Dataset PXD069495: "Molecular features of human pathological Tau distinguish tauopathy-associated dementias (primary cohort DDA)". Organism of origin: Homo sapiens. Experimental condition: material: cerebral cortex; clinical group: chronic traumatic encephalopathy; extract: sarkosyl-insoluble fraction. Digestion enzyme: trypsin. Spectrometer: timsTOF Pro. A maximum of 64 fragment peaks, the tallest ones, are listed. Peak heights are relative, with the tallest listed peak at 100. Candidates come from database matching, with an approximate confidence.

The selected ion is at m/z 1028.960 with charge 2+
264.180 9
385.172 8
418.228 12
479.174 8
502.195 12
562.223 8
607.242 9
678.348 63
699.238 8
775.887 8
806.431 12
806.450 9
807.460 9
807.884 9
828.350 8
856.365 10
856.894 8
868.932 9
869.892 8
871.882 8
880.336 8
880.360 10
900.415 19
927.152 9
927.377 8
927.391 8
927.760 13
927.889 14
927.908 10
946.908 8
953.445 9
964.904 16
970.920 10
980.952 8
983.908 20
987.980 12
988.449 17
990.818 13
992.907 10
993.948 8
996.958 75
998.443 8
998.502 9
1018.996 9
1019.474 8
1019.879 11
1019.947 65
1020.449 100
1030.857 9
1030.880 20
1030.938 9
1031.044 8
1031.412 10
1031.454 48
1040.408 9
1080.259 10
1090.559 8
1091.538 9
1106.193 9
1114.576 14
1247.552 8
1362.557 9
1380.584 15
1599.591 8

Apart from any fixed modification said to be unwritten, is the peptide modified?
Yes, propionamide on C6 and oxidation on M10.

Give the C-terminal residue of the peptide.
Lysine (K).

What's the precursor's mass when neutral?
Subtract 1.00728 from the m/z and multiply the result by 2: 2055.905 Da.

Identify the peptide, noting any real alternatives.
EQADYC(+71.04)VSHM(+15.99)KPYVDGK (0.99)

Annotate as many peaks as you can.
418.228 is y4 | 678.348 is y6 | 806.450 is y7 | 1090.559 is y9 | 900.415 is y15^2+ | 607.242 is b5 | 880.360 is b7 | 869.892 is b14^2+ | 927.391 is b15^2+ | 1362.557 is b11-NH3 | 946.908 is b16-H2O^2+ | 1019.947 is prec-H2O^2+ | 1020.449 is prec-NH3^2+ | 807.460 is y7 isotope | 927.889 is b15^2+ isotope

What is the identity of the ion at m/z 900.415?
The peak at m/z 900.415 is y15^2+: the last 15 residues (ADYCVSHMKPYVDGK), charge 2+.

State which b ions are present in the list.
b5, b7, b14 and b15.